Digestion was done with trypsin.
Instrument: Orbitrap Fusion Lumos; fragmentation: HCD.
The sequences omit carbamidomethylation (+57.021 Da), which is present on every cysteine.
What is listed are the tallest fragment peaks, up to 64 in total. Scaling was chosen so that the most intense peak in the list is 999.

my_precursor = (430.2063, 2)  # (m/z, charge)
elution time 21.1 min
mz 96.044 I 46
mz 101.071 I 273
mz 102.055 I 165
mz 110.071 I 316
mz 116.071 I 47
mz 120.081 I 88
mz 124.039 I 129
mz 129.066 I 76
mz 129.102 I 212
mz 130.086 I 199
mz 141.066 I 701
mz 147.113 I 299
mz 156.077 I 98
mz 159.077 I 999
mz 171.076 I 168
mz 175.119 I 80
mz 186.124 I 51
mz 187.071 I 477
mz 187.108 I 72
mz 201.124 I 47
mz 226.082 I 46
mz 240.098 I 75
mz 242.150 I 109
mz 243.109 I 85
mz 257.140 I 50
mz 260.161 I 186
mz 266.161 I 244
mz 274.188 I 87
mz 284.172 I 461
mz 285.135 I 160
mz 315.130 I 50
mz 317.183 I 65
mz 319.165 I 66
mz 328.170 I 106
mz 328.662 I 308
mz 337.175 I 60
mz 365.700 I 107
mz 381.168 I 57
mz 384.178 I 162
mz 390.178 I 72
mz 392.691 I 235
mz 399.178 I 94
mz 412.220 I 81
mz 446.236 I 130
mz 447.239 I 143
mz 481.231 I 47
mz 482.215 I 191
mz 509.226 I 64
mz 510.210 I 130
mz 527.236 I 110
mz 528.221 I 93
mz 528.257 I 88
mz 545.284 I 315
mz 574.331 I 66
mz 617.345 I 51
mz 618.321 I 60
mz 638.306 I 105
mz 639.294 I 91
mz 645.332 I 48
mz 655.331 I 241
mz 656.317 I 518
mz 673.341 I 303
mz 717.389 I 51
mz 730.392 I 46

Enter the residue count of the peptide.
The peptide is 7 residues long.

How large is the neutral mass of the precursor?
In daltons, 858.398, from (m/z − 1.00728) × 2.

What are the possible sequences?
GEQNFHK [90%]

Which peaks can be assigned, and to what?
ion	m/z
immonium Q	101.07
immonium E	102.06
immonium H	110.07
immonium F	120.08
y(1)-H2O	129.10
y(1)-NH3	130.09
y(1)	147.11
a(2)	159.08
b(2)	187.07
int(QN)	243.11
int(FH-CO)	257.14
y(2)-H2O	266.16
y(2)	284.17
int(FH)	285.14
b(3)	315.13
y(5)-NH3++	328.66
y(5)++	337.18
int(QNF)	390.18
y(6)-H2O++	392.69
int(NFH)	399.18
int(QNFH)	527.24
y(4)-NH3	528.26
y(4)	545.28
y(5)-NH3	656.32
y(5)	673.34